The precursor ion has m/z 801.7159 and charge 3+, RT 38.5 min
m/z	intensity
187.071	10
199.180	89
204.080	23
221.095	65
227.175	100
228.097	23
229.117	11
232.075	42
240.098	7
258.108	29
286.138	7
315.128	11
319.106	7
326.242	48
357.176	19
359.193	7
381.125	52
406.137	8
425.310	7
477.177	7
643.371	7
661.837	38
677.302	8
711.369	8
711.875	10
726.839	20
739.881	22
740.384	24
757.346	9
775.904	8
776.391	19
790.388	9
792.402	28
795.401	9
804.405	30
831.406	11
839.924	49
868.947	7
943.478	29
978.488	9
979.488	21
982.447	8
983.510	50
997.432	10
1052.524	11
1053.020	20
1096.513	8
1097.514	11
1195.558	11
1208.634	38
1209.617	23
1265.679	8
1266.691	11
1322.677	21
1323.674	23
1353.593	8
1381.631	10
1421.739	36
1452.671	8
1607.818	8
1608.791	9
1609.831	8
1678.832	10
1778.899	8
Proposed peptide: IIVVEEHYPQGGVGEAVSSAC[Carbamidomethyl]AM
Assignment confidence: firm
PTMs: carbamidomethylation on C21
Formula: C103H163N27O35S2
Bonds covered: 12 of 22
Observed mass: 2402.126 Da
Order taken from the database: E5-Y8, P9-Q10, V17-A20, A22-M23
Assigned peaks: GE internal = 187.071; a2 = 199.180; AC[Carbamidomethyl]-CO internal = 204.080; y2 = 221.095; b2 = 227.175; VE internal = 229.117; AC[Carbamidomethyl] internal = 232.075; GEA-H2O internal = 240.098; GEA internal = 258.108; VGE internal = 286.138; SAC[Carbamidomethyl] internal = 319.106; b3 = 326.242; VGEA internal = 357.176; y3 = 381.125; SSAC[Carbamidomethyl] internal = 406.137; b4 = 425.310; b12++ = 661.837; b13++ = 711.369; b13++ isotope = 711.875; b14++ = 739.881; b14++ isotope = 740.384; b15-H2O++ = 795.401; b15++ = 804.405; b16-NH3++ = 831.406; b16++ = 839.924; b8 = 983.510; b10 = 1208.634; b12 = 1322.677; b12 isotope = 1323.674; b13 = 1421.739; b15 = 1607.818; b16 = 1678.832

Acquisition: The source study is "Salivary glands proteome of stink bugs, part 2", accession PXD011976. organism=Nezara viridula. Proteins were proteolysed with trypsin. The mass spectrometer was Q Exactive Plus.